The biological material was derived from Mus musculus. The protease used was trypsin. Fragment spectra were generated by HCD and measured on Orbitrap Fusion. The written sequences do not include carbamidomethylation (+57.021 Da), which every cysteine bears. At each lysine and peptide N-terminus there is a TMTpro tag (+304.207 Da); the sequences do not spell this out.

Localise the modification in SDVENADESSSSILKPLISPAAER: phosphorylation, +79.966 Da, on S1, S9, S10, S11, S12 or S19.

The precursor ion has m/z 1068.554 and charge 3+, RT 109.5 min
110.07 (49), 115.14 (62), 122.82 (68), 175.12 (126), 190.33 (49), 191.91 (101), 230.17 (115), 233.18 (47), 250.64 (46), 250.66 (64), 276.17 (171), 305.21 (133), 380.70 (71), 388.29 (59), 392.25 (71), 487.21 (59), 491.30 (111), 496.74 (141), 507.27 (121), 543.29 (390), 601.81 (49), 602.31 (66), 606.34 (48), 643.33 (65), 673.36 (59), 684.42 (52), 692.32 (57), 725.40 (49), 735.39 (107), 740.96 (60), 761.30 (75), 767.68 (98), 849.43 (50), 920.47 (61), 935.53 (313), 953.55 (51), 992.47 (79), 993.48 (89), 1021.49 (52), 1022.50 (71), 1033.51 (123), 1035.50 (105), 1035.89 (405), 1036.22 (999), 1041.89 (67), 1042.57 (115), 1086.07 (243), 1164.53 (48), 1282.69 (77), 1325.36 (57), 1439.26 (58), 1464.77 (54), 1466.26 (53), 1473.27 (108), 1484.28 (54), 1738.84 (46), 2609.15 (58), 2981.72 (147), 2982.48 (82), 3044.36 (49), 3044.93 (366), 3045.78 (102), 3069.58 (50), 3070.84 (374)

The fragment evidence, y9 at 1033.51, b15++ at 1086.07 and b14 at 1738.84, agrees with S19 but not with S12. Ion(s) y9 at 1033.51, b15++ at 1086.07 and b14 at 1738.84: match for S19, no match for S11. S19 fits y9 at 1033.51, b15++ at 1086.07 and b14 at 1738.84; the alternative, S10, fails to. S19 is the modified position, so the peptide reads SDVENADESSSSILKPLIS[+79.9663]PAAER.

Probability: 99%
Labelled peaks: y1 (175.12); intact tag (305.21); b1 (392.25); b2 (507.27); y5 (543.29); b3 (606.34); y10-H3PO4++ (684.42); y7-H3PO4 (725.40); b4 (735.39); y11-H3PO4++ (740.96); b5 (849.43); b6 (920.47); y9-H3PO4 (935.53); y9 (1033.51); b7 (1035.50); prec-H3PO4+++ (1035.89); prec-H3PO4+++ isotope (1036.22); b15++ (1086.07); b8 (1164.53); b14 (1738.84)